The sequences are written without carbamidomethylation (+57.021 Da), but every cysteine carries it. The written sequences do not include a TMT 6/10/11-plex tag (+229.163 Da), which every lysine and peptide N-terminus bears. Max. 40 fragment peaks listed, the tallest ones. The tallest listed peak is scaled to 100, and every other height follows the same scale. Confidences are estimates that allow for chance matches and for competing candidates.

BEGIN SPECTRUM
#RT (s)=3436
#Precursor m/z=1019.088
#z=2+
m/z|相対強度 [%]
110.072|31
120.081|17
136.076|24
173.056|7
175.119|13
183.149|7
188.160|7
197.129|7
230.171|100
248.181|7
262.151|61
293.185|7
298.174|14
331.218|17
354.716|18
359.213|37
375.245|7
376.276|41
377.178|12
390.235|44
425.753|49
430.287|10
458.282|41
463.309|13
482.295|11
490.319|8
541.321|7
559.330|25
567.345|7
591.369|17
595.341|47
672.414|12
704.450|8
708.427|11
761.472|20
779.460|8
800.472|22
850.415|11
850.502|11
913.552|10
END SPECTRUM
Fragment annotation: 120.08 imm. F, 230.17 cleaved tag, 331.22 a1+, 359.21 b1+, 376.28 y1+, 430.29 a2+, 458.28 b2+, 490.32 y2+, 541.32 b3-H2O+, 559.33 b3+, 591.37 y3+, 672.41 b4+, 704.45 y4+, 761.47 y5+, 800.47 b5+, 913.55 b6+
Interpretation: EVTLQLFTDGITNK, 99%
PTMs: only the fixed ones
Organism: Mus musculus
Observed mass: 2036.161 Da

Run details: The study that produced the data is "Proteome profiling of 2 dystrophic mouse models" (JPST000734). Source species: Mus musculus. Sample conditions: strain: C57BL/6 background; material: tibialis anterior muscle; health: mixed: healthy and Duchenne muscular dystrophy models; multiplexed genotypes: wild type, mdx, mdx52 (3 mice each); fraction: IEF fraction 32. Digestion: trypsin. Recorded with HCD fragmentation (instrument: Q Exactive).